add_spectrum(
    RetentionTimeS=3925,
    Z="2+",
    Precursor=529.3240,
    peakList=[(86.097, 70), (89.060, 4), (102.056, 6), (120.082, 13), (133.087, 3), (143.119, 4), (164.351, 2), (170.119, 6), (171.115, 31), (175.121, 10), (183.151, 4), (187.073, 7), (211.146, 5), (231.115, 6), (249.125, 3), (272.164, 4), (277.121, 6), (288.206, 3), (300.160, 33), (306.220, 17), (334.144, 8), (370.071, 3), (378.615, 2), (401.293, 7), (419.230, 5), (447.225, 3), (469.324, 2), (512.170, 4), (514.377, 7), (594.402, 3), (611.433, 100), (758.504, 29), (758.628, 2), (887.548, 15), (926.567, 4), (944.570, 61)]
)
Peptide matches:
1. IGEFPLIIR, 99%
Formula: C51H84N12O12
Calculated monoisotopic mass: 1056.6332 Da
Backbone bonds with an ion: 8 of 8
Measured neutral mass: 1056.633 Da
Order not shown by the fragments: none
Fragment annotation:
175.12 → y1
288.21 → y2
401.29 → y3
514.38 → y4
611.43 → y5
306.22 → y5(2+)
758.50 → y6
887.55 → y7
944.57 → y8
171.12 → b2
300.16 → b3
447.23 → b4
594.40 → y5-NH3
926.57 → y8-H2O
143.12 → a2
272.16 → a3
183.15 → PL-CO internal
187.07 → GE internal
211.15 → PL internal
249.13 → EF-CO internal
277.12 → EF internal
334.14 → GEF internal
86.10 → Imm-L/I
102.06 → Imm-E
120.08 → Imm-F

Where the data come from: The sample comes from Arabidopsis thaliana. Sample details: material: seedlings; time: 1 week old; genotype: wild type; treatment: GFP-Trap pull-down; extract: GFP-Trap immunoprecipitate, on-bead digest. The proteins had been digested by trypsin. Instrument: Orbitrap Eclipse (fragmentation by HCD).